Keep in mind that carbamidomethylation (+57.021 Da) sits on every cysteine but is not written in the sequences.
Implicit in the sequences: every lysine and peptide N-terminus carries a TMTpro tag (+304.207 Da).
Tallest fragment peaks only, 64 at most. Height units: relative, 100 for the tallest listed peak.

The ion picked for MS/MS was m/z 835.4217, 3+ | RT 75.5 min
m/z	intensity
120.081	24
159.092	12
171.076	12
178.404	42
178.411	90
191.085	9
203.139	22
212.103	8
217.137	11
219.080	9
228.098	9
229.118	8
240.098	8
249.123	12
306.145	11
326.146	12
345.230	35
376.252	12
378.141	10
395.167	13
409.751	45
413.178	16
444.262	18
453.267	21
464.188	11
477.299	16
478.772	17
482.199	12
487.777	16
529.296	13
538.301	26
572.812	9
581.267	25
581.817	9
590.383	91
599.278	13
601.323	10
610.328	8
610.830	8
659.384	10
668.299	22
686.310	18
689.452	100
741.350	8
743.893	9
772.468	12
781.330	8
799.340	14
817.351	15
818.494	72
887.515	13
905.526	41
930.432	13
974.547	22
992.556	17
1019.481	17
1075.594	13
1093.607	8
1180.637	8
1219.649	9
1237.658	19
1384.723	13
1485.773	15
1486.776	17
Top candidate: ATLVESSTSGFTPGGGGSSVSMIA (very strong, 99%)
Mods: only the fixed ones; Calculated mass: 2503.2437 Da; Precursor mass error: -0.2 ppm; Share of listed intensity explained: 50%; Precursor neutral mass: 2503.243 Da; Residues the ladder does not order: P13-M22, I23-A24
Marked peaks:
120.081,immonium F
191.085,internal SM-CO
203.139,y2
212.103,internal PGG
219.080,internal SM
229.118,internal VE
249.123,internal FT
306.145,internal GFT
326.146,internal PGGGG
376.252,b1
413.178,internal PGGGGS
477.299,b2
590.383,b3
689.452,b4
818.494,b5
887.515,b6-H2O
905.526,b6
974.547,b7-H2O
992.556,b7
1019.481,y12
1075.594,b8-H2O
1093.607,b8
1180.637,b9
1219.649,b10-H2O
1237.658,b10
1384.723,b11
1485.773,b12
1486.776,b12 13C

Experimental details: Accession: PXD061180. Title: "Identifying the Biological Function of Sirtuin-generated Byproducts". Source organism: Homo sapiens. The peptides result from digestion with trypsin. The spectra come from Orbitrap Fusion Lumos, and fragmentation was by HCD.